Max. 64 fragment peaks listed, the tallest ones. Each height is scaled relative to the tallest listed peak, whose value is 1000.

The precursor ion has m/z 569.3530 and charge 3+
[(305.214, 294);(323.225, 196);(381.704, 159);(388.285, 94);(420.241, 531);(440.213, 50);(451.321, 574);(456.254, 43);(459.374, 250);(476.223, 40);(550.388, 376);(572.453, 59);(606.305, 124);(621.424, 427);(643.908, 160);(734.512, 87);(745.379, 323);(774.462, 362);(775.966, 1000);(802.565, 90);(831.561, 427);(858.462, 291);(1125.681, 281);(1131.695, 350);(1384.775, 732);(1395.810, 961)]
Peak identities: 451.321 -> y1; 550.388 -> y2; 621.424 -> y3; 734.512 -> y4; 831.561 -> y5; 643.908 -> y9^2+; 420.241 -> b1; 606.305 -> b3; 381.704 -> b4^2+; 745.379 -> b4-NH3; 858.462 -> b5-NH3; 456.254 -> internal GERL; 305.214 -> whole tag
Top candidate: [TMTpro]-DGERLPLAVK[TMTpro] (99%)
Chemical formula: C64[13C]14H134N16[15N]4O21; Monoisotopic mass: 1705.0384 Da; Precursor error: -0.7 ppm; Share of listed intensity explained: 46%; From protein: Coatomer subunit beta' (COPB2, P35606); Position in protein: 337-346; Organism: Homo sapiens; Order taken from the database: G2-E3

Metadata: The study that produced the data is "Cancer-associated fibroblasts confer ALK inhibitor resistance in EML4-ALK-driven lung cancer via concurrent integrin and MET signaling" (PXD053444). The sample analysed here came from Homo sapiens. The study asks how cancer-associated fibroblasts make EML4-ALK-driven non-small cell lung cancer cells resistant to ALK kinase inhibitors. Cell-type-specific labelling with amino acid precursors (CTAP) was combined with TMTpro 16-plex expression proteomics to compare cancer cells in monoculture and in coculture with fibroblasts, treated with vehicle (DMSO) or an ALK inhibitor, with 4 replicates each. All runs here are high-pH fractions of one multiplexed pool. Conditions of this sample: run type: fraction series; extract: whole proteome (no phospho-enrichment); tmt channels: vehicle (DMSO) or ALK inhibitor (AL1), monoculture or coculture with fibroblasts, 4 replicates each; fraction: 16. The digest was prepared with trypsin. Instrument = Q Exactive.